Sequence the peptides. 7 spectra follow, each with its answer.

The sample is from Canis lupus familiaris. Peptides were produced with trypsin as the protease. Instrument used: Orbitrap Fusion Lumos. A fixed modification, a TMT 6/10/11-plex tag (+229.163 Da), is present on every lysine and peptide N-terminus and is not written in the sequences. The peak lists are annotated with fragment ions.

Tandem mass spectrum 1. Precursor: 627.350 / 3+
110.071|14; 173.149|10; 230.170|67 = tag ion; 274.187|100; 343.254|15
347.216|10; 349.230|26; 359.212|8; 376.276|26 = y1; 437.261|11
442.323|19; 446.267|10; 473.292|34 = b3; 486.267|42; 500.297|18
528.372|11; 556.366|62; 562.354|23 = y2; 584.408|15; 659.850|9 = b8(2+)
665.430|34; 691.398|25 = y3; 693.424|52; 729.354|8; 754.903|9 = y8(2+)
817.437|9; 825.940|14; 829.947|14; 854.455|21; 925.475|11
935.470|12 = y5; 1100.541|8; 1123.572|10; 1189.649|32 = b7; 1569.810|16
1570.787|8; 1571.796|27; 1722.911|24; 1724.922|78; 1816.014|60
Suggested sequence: AATKDEDEWK (confident)
Modified residues: only the fixed ones; Molecular formula: C75[13C]12H137N16[15N]3O26; Backbone bonds with an ion: 6 of 9; Protein: CDV3 homolog (CDV3, A0A8C0Z4G4); Observed mass: 1879.028 Da; Order not fixed by the main ion series: A1-A2, K4-D5, E6-D7

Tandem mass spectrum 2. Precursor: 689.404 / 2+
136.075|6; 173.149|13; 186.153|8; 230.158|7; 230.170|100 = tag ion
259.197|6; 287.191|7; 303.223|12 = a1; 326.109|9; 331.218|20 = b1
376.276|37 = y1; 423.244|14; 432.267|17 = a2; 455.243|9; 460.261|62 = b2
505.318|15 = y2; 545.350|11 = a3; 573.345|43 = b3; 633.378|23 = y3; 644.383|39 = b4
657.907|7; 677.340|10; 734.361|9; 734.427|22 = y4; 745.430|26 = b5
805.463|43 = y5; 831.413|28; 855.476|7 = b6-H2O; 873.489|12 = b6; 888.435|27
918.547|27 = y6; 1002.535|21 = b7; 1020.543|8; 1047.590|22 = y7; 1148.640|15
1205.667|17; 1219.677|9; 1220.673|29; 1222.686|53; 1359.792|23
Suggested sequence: TELATQEK (confident)
Modified residues: only the fixed ones; Molecular formula: C54[13C]8H106N12[15N]2O20; Backbone bonds with an ion: 7 of 7; Protein: Plectin (PLEC, A0A8I3N0L9); Observed mass: 1376.793 Da; Order not fixed by the main ion series: none

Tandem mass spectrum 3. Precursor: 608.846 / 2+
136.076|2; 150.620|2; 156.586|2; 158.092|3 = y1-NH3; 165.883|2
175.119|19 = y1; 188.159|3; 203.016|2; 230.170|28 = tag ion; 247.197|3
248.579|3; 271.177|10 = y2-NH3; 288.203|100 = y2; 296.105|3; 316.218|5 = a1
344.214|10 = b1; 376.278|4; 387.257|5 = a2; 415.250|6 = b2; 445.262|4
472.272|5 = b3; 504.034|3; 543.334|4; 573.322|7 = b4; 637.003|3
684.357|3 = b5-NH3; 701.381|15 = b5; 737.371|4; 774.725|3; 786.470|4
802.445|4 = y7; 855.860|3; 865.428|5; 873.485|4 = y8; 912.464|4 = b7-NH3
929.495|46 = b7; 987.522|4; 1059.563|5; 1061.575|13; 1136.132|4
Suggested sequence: NAGTQIDLR (confident)
Modified residues: only the fixed ones; Molecular formula: C48[13C]4H90N15[15N]O17; Backbone bonds with an ion: 7 of 8; Protein: A-kinase anchoring protein 9 (AKAP9, A0A8C0T9C7); Observed mass: 1215.677 Da; Order not fixed by the main ion series: I6-D7

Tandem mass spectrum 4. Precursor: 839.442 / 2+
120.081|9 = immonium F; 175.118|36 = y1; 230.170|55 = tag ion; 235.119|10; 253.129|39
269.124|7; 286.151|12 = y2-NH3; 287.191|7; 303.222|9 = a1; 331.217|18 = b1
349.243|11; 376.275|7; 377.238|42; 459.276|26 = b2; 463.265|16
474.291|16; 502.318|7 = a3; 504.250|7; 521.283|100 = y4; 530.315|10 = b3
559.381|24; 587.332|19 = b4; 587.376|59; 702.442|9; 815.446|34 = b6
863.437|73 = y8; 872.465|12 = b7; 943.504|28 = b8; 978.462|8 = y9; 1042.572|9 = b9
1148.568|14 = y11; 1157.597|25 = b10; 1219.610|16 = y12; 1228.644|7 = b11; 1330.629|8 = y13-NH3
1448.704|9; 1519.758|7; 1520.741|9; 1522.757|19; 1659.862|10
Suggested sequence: TQAGLDGAVDAFQR (confident)
Modified residues: only the fixed ones; Molecular formula: C69[13C]4H117N20[15N]O24; Backbone bonds with an ion: 12 of 13; Protein: Rhophilin-2 (RHPN2, Q8HXG3); Observed mass: 1676.869 Da; Order not fixed by the main ion series: F12-Q13

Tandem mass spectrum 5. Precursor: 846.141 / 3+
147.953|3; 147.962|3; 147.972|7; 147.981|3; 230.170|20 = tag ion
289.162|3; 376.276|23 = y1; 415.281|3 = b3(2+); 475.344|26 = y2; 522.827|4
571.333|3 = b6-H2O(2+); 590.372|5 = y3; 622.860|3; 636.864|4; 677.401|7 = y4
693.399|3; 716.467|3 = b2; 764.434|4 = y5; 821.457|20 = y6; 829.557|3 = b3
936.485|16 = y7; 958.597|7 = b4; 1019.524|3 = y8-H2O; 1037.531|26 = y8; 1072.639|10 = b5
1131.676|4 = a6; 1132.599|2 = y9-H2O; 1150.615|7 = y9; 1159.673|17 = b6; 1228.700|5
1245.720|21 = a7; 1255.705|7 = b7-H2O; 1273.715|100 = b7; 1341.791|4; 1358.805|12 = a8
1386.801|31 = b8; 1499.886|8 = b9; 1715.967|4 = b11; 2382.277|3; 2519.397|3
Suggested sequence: EKLENSNIITDGSSDVK (confident)
Modified residues: only the fixed ones; Molecular formula: C100[13C]12H189N24[15N]3O38; Backbone bonds with an ion: 15 of 16; Observed mass: 2535.401 Da; Order not fixed by the main ion series: E1-K2

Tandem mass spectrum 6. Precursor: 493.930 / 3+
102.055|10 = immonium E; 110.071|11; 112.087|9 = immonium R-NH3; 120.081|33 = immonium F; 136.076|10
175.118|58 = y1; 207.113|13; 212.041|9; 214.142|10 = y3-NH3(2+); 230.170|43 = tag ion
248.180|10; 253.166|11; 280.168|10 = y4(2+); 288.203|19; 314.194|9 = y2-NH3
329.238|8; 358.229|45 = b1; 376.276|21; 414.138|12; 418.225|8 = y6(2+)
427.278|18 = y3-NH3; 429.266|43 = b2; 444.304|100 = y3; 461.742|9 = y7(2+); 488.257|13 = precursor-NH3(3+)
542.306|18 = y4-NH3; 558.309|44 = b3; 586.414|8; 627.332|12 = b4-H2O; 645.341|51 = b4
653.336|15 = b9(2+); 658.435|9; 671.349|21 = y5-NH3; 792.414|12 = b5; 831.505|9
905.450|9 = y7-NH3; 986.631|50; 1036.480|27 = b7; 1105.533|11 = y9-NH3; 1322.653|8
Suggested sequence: QAESFEDLRR (confident)
Modified residues: only the fixed ones; Molecular formula: C60[13C]4H103N18[15N]O21; Backbone bonds with an ion: 8 of 9; Protein: THO complex subunit 2 (THOC2, A0A8C0SXD5); Observed mass: 1478.768 Da; Order not fixed by the main ion series: L8-R9

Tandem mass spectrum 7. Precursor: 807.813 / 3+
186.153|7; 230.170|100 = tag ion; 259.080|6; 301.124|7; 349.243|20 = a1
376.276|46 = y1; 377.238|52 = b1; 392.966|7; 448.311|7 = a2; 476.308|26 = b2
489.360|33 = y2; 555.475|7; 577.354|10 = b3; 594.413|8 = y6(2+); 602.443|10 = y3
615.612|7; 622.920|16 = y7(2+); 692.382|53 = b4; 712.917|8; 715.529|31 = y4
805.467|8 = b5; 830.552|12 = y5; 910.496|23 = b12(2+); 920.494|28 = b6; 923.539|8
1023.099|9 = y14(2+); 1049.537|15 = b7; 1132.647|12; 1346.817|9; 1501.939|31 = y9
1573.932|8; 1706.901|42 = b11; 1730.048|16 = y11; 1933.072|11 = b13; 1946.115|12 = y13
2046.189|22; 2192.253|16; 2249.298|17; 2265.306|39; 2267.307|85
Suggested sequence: FVTDIDEQGKDLLLK (confident)
Modified residues: only the fixed ones; Molecular formula: C102[13C]12H188N21[15N]3O32; Backbone bonds with an ion: 14 of 14; Protein: Cyclin-dependent kinase 4 (CDK6, A0A8C0TA97); Observed mass: 2420.417 Da; Order not fixed by the main ion series: none